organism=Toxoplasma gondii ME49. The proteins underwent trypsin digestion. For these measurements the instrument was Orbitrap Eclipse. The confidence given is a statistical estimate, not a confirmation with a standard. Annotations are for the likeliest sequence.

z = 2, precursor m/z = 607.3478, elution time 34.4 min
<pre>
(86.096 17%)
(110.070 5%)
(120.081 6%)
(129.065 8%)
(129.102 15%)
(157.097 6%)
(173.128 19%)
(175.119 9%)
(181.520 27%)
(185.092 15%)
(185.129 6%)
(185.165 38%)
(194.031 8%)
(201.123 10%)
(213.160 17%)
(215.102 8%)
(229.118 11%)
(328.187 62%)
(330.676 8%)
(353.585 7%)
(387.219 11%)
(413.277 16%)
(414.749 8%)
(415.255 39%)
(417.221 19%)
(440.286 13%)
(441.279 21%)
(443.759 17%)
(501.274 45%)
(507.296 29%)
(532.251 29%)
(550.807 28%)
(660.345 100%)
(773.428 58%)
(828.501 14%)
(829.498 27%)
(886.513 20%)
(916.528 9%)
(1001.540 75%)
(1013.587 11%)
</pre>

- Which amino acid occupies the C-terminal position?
  Arginine, i.e. R.

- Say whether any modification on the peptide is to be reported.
  Negative.

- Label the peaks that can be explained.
  175.119 → y1
417.221 → y3
532.251 → y4
660.345 → y5
330.676 → y5^2
773.428 → y6
387.219 → y6^2
886.513 → y7
443.759 → y7^2
1001.540 → y8
501.274 → y8^2
550.807 → y9^2
213.160 → b2
328.187 → b3
185.165 → a2
201.123 → internal DL-CO
215.102 → internal VD
229.118 → internal DL
86.096 → immonium L/I

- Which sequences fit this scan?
  LVDLIKDNQR, 99%

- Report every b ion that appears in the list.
  b2 and b3.

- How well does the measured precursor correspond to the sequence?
  Error -1.3 ppm vs. calculated m/z 607.3486.

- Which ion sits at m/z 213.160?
  The peak at m/z 213.160 is assigned to b2, which represents the first 2 residues (LV), charge 1+.